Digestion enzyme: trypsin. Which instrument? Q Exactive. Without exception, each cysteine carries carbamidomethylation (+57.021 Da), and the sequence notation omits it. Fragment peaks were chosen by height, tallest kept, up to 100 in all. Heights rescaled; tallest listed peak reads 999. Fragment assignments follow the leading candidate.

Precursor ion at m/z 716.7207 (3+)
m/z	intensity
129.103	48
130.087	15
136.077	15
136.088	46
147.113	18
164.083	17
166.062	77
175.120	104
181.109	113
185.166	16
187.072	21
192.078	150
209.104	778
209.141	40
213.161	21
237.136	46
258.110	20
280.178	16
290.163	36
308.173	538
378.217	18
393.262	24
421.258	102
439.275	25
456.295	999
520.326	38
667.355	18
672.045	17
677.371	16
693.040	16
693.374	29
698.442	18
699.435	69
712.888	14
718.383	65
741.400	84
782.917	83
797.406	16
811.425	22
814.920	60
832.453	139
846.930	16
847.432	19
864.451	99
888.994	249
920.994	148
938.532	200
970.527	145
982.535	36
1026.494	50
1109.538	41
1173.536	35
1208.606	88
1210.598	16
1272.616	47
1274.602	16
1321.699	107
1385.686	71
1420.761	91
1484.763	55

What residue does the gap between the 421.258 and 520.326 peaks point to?
The distance between the peaks is 99.068, which fits the residue mass of valine (V), 99.068.

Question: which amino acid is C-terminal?
Arginine (R).

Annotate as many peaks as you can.
| m/z | ion |
|---|---|
| 175.120 | y1 |
| 456.295 | y4 |
| 982.535 | y9 |
| 677.371 | y12(2+) |
| 712.888 | y13(2+) |
| 741.400 | y14(2+) |
| 814.920 | y15(2+) |
| 864.451 | y16(2+) |
| 920.994 | y17(2+) |
| 970.527 | y18(2+) |
| 693.040 | y19(3+) |
| 209.104 | b2 |
| 308.173 | b3 |
| 421.258 | b4 |
| 520.326 | b5 |
| 846.930 | b16(2+) |
| 782.917 | y15-CH4SO(2+) |
| 832.453 | y16-CH4SO(2+) |
| 888.994 | y17-CH4SO(2+) |
| 938.532 | y18-CH4SO(2+) |
| 290.163 | b3-H2O |
| 181.109 | a2 |
| 280.178 | a3 |
| 393.262 | a4 |
| 185.166 | int(VI-CO) |
| 209.141 | int(HV-CO) |
| 213.161 | int(VI) |
| 237.136 | int(HV) |
| 693.374 | y19(3+) M+1 |
| 847.432 | b16(2+) M+1 |

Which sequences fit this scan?
AHVIVM[+15.9949]GATNRPNSIDPALR
Assignment confidence: confident, 99%